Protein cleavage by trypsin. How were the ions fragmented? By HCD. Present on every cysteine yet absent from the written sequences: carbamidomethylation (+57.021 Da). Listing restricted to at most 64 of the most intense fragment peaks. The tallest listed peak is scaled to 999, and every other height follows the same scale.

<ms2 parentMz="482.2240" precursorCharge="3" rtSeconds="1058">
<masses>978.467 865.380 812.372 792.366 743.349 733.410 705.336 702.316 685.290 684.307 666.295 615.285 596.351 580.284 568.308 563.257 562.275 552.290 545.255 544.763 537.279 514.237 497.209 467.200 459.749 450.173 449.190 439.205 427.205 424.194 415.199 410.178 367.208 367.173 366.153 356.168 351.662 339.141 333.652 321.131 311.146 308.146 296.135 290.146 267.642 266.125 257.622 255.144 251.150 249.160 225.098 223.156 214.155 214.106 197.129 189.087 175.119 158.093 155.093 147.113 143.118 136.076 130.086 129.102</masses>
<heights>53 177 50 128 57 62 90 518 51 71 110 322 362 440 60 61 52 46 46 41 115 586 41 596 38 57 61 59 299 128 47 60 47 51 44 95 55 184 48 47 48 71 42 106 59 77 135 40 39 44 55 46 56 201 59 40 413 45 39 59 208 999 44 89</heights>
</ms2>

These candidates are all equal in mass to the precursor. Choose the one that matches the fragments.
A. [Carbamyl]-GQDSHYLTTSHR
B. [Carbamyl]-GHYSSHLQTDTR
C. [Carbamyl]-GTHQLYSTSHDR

Option: C; peptide: [Carbamyl]-GTHQLYSTSHDR.

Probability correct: 99%
Peak assignments:
- immonium Y, 136.076
- y1-NH3, 158.093
- y1, 175.119
- int. ST, 189.087
- y3^2+, 214.106
- b4-H2O^2+, 225.098
- y4^2+, 257.622
- int. HQ, 266.125
- y2, 290.146
- y5^2+, 308.146
- a3, 311.146
- b3-H2O, 321.131
- b3, 339.141
- y6^2+, 351.662
- int. THQ, 367.173
- y3-NH3, 410.178
- y10^3+, 415.199
- y3, 427.205
- a4, 439.205
- b4-H2O, 449.190
- b4-NH3, 450.173
- b4, 467.200
- y4-NH3, 497.209
- y4, 514.237
- y9-H2O^2+, 544.763
- y9-NH3^2+, 545.255
- a5, 552.290
- b5-H2O, 562.275
- b5-NH3, 563.257
- b5, 580.284
- y5, 615.285
- y6-H2O, 684.307
- y6-NH3, 685.290
- y6, 702.316
- b6, 743.349
- b7-H2O, 812.372
- y7, 865.380
- y8, 978.467